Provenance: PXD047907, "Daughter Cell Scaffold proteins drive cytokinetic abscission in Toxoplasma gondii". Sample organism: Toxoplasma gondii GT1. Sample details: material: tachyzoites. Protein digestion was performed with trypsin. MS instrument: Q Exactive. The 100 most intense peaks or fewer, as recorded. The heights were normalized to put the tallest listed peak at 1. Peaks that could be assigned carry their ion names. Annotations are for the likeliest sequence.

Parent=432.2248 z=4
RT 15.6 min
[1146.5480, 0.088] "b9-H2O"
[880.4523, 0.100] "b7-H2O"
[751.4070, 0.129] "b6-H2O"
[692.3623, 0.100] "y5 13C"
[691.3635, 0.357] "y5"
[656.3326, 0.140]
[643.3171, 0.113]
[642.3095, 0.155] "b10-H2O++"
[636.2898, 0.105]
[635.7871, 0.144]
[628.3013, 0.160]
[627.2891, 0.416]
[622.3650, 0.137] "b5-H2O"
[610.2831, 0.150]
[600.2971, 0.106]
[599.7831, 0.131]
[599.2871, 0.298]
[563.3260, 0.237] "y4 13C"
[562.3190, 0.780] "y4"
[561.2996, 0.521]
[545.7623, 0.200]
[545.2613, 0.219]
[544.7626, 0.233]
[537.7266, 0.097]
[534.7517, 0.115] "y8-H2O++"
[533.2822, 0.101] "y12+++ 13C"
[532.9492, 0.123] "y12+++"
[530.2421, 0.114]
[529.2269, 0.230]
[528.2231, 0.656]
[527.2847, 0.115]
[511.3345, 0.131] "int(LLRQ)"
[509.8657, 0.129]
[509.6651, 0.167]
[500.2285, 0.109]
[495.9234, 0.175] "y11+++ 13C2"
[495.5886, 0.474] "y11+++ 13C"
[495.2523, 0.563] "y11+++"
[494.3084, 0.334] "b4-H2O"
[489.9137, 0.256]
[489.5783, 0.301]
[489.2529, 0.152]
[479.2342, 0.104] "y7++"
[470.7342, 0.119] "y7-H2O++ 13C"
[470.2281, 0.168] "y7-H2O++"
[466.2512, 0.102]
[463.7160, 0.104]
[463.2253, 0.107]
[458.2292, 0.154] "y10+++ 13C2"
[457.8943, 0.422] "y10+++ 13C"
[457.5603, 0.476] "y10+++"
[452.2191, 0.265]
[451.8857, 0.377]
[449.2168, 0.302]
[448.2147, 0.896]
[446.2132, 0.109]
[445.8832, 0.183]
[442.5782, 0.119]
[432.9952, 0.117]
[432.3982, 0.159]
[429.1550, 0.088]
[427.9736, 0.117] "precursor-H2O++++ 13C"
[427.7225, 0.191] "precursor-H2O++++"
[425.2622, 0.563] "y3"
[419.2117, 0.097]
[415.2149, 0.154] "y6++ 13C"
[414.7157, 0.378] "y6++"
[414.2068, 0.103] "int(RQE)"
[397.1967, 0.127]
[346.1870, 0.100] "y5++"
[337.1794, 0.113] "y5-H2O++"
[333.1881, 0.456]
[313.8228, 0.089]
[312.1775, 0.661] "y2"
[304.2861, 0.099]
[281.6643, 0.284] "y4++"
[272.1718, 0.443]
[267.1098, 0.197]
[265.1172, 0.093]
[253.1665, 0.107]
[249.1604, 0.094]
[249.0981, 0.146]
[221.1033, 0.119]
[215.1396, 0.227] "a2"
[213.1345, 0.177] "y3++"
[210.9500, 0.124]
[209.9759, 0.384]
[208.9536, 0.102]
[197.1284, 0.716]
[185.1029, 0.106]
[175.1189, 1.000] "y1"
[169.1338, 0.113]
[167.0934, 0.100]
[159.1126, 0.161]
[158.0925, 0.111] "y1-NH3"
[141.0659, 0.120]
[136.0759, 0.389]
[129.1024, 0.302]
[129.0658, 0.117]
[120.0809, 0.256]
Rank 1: ELLRQEEHEHLHR
How sure: 0.99
Modifications: none
Molecular formula: C73H116N26O23
Calculated monoisotopic mass: 1724.8707 Da
Precursor mass error: -0.3 ppm
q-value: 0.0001
Protein's organism: Toxoplasma gondii
Residues the ladder does not order: R4-E6